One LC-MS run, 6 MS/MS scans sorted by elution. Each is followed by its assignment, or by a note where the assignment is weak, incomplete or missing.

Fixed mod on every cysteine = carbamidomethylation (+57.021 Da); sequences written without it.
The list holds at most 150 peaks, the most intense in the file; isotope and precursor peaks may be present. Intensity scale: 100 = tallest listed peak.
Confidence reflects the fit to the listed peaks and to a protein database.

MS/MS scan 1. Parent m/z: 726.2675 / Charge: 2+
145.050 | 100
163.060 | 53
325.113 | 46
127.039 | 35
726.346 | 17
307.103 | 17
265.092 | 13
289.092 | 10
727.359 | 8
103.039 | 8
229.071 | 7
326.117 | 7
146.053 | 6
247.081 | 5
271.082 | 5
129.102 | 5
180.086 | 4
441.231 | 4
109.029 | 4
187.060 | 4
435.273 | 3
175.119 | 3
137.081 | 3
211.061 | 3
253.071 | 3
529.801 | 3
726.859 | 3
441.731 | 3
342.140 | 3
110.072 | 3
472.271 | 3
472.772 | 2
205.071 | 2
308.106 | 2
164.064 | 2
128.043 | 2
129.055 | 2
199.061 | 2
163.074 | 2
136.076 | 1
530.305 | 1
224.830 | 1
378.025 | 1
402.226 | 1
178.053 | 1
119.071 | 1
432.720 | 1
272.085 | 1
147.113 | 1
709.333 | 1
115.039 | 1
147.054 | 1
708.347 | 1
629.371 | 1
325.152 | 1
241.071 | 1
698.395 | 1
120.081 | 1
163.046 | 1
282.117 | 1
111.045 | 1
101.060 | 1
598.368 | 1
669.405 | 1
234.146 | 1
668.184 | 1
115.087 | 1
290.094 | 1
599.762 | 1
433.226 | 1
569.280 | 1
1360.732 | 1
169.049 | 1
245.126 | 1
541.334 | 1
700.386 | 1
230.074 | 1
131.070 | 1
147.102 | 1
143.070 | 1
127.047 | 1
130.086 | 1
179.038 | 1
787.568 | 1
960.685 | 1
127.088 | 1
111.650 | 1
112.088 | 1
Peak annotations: none made
Interpretation: unassigned

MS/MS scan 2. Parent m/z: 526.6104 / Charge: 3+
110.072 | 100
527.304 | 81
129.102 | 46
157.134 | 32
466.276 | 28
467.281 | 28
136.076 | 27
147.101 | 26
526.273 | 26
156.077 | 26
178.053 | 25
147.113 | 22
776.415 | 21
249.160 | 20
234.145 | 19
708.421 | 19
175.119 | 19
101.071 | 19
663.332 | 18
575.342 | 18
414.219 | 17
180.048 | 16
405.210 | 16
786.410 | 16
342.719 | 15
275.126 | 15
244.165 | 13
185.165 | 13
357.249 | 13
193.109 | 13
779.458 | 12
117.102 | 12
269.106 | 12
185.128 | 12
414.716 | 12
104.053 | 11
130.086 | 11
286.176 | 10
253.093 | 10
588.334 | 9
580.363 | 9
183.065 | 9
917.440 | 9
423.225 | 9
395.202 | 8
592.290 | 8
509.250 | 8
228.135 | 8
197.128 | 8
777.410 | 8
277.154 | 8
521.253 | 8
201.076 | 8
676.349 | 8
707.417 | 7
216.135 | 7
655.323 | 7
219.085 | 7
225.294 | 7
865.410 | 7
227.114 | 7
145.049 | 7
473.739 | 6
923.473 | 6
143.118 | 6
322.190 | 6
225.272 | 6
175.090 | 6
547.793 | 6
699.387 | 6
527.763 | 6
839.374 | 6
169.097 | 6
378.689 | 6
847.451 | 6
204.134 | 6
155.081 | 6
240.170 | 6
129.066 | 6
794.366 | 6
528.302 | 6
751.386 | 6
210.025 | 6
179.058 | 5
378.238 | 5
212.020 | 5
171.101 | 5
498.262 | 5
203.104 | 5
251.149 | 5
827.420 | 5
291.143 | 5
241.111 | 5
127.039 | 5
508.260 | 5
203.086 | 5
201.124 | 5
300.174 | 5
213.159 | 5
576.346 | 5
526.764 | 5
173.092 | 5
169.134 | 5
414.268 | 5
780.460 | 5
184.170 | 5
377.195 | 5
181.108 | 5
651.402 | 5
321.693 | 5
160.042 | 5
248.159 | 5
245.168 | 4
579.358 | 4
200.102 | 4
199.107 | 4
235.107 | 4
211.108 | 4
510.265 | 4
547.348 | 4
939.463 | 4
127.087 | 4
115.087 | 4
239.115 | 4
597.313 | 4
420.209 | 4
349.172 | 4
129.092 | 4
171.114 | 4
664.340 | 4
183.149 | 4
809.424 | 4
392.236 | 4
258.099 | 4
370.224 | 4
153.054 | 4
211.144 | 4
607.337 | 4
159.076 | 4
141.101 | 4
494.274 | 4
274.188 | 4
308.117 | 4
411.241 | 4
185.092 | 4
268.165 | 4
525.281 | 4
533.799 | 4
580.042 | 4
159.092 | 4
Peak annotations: {"175.119": "y1 +R", "322.190": "y2 +F", "809.424": "y6", "405.210": "y6(2+)", "473.739": "y7(2+) +H", "509.250": "y8(2+) +A", "228.135": "b2 +VQ", "211.108": "b2-NH3", "751.386": "b7-H2O", "101.071": "Imm-Q", "110.072": "Imm-H", "136.076": "Imm-Y"}
Interpretation: VQYAVAHNHHVFR, very low, 35%

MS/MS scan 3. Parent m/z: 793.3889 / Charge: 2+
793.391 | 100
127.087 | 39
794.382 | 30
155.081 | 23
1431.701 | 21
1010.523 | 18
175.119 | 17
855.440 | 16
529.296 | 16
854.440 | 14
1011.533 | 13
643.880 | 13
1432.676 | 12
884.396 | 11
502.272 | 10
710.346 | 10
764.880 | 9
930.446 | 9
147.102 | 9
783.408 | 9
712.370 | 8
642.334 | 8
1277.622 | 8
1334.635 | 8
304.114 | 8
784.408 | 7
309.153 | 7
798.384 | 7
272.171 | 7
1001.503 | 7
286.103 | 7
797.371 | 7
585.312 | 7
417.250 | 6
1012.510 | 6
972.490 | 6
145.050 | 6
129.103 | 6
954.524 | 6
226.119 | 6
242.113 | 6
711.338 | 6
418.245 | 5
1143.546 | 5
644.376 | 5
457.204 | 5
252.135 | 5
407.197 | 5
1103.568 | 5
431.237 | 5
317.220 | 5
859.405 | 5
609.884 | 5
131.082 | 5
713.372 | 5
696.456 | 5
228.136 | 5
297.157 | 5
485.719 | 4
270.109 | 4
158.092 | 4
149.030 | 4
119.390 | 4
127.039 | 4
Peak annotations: {"175.119": "y1 +R", "431.237": "y5", "502.272": "y6 +A", "1103.568": "y12", "1277.622": "y14 +SS", "1334.635": "y15 +G", "1431.701": "y16 +P", "764.880": "y17(2+) +P", "155.081": "b2 +GP", "252.135": "b3 +P", "309.153": "b4 +G", "884.396": "b10", "158.092": "y1-NH3", "954.524": "y11-H2O", "127.087": "a2", "793.391": "precursor(2+)", "242.113": "internal PGS"}
Interpretation: GPPGSSMGVNTVAAGAGR, moderate, 80%

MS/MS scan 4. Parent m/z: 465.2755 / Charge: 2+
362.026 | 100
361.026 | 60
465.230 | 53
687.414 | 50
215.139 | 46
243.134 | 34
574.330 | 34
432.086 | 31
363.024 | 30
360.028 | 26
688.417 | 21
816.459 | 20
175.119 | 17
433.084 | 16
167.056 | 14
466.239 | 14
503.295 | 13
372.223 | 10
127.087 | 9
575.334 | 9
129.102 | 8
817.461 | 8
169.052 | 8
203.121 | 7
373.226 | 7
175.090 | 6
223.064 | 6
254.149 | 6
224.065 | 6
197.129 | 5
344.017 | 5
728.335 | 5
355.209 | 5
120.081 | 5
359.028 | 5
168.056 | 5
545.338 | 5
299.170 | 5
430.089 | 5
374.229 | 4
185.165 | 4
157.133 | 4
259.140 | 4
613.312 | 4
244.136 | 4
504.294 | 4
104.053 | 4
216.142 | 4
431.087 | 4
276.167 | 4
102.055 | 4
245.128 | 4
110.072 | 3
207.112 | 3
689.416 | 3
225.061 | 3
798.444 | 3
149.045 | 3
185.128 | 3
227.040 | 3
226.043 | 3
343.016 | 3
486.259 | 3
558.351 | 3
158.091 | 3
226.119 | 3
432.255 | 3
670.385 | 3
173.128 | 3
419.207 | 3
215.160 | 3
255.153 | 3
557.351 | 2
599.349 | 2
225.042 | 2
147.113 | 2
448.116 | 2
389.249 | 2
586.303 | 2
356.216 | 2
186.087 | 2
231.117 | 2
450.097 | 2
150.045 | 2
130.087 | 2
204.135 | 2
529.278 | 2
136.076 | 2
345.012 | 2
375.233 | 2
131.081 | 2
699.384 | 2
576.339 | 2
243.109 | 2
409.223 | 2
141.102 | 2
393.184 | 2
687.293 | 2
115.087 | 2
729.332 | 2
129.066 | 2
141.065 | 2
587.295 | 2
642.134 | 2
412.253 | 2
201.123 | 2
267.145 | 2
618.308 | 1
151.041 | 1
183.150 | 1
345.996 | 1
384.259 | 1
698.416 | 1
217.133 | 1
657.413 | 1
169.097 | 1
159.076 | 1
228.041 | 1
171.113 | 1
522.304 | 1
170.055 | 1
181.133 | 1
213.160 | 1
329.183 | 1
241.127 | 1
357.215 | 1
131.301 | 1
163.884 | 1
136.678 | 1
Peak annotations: {"175.119": "y1 +R", "276.167": "y2 +T", "389.249": "y3 +L", "503.295": "y4 +N", "574.330": "y5 +A", "687.414": "y6 +I", "816.459": "y7 +E", "243.134": "b2 +IE", "158.091": "y1-NH3", "259.140": "y2-NH3", "372.223": "y3-NH3", "670.385": "y6-NH3", "798.444": "y7-H2O", "215.139": "a2", "299.170": "internal IAN", "329.183": "internal NLT", "412.253": "internal IANL", "102.055": "Imm-E", "216.142": "a2+i", "244.136": "b2+i", "504.294": "y4+i", "575.334": "y5+i", "576.339": "y5+2i", "688.417": "y6+i", "689.416": "y6+2i", "817.461": "y7+i"}
Interpretation: IEIANLTR, very high, 99%
Monoisotopic mass: 928.5342 Da
Precursor mass error: +2.4 ppm
Share of listed intensity explained: 33%
Bonds covered: 7 of 7
Protein's organism: Chlamydomonas reinhardtii

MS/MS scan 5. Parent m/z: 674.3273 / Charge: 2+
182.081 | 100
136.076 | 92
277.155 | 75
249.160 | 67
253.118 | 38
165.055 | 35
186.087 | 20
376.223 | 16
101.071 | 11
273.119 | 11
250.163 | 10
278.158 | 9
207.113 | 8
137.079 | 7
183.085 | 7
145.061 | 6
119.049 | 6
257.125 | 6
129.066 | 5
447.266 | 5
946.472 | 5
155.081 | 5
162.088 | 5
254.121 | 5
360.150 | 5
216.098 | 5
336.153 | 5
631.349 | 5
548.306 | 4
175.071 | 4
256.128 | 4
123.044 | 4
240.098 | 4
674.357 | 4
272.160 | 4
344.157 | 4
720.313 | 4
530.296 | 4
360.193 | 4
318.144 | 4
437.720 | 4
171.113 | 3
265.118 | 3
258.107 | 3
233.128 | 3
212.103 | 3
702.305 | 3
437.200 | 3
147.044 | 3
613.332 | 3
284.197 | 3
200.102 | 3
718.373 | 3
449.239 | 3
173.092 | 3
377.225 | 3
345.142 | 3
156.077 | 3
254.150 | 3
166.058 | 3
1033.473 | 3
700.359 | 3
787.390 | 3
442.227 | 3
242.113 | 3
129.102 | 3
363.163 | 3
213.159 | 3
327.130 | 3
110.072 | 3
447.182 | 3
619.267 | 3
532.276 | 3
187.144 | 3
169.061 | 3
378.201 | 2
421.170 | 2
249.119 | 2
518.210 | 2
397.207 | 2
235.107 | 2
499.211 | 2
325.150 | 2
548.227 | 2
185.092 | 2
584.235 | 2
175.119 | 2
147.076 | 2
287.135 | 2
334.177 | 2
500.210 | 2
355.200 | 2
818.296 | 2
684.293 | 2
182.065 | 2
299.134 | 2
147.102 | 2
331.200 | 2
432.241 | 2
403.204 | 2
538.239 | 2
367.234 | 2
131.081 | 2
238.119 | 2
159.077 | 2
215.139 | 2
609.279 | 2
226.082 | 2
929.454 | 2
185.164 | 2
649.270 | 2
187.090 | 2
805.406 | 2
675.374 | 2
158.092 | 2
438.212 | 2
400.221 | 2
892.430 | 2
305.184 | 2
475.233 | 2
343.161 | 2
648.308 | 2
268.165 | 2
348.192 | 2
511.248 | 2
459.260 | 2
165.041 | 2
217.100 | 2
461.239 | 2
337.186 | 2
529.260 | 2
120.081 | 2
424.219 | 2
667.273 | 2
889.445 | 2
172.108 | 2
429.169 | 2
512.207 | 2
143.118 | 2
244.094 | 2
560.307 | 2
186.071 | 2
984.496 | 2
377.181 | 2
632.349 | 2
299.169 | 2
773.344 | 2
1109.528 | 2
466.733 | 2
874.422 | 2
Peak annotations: {"175.119": "y1 +R", "360.193": "y3 +GQ", "475.233": "y4 +D", "718.373": "y6 +SR", "805.406": "y7 +S", "403.204": "y7(2+)", "892.430": "y8 +S", "129.066": "b2 +GA", "186.087": "b3 +G", "700.359": "y6-H2O", "787.390": "y7-H2O", "874.422": "y8-H2O", "101.071": "a2", "158.092": "a3", "187.090": "b3+i"}
Interpretation: GAGGGRSSSRDGQR, very low, 30%

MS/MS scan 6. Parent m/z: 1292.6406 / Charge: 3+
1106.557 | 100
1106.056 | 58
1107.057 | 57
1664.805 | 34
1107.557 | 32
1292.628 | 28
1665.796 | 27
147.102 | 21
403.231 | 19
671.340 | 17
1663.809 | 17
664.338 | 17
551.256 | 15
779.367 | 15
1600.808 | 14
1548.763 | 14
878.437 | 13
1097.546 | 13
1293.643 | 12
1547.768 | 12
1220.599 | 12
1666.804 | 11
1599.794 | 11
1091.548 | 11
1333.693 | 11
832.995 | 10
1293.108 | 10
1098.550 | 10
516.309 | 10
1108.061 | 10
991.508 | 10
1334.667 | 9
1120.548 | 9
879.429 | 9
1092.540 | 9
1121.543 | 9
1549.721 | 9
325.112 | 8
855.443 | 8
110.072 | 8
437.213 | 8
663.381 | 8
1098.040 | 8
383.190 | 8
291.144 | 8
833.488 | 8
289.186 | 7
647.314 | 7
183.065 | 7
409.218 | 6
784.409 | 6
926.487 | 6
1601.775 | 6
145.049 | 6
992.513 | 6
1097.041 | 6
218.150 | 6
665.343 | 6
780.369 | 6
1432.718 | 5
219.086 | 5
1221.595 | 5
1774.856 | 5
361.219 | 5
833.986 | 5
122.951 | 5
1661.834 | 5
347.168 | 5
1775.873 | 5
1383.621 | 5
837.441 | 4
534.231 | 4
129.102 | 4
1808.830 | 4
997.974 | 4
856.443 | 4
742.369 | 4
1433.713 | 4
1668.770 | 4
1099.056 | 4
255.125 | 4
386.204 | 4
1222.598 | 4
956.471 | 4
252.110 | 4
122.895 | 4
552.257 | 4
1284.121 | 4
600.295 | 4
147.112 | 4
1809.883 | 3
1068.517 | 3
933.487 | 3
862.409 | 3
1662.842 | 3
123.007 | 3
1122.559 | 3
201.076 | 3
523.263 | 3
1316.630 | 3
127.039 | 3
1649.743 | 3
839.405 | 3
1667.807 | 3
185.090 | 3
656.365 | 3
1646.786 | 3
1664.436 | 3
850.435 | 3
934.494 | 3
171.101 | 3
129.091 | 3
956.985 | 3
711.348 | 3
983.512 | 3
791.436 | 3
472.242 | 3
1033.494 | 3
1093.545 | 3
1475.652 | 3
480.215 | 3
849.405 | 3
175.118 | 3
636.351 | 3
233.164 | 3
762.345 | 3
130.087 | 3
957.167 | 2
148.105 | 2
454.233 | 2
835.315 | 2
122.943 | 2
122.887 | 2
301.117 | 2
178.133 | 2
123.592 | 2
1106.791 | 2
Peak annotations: none made
Interpretation: unknown

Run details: Sample species: Chlamydomonas reinhardtii. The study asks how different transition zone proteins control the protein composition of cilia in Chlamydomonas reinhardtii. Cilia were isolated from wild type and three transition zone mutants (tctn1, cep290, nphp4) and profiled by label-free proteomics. Conditions of this sample: strain: 21gr (CC-1690, mt+); genotype: wild type; material: cilia. The protein sample was treated with trypsin for digestion. Spectra were acquired by HCD fragmentation; the instrument was Q Exactive HF.